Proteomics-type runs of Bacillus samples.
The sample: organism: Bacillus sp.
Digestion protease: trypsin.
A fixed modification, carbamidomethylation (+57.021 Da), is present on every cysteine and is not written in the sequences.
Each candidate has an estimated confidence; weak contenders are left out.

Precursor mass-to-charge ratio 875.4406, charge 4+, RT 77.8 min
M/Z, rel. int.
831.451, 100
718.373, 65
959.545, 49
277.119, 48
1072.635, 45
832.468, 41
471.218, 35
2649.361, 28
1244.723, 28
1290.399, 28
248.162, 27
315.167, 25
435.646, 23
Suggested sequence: SNSNLFEINCNEEKLESFVTALKLNLENTK
Est. probability: 60%
Measured neutral mass: 3497.733 Da
Ion assignments: 248.162 (y(2)) | 277.119 (int FE) | 315.167 (int SNL) | 471.218 (int NLEN) | 718.373 (y(6)) | 831.451 (y(7)) | 959.545 (y(8)) | 1072.635 (y(9)) | 1244.723 (y(11))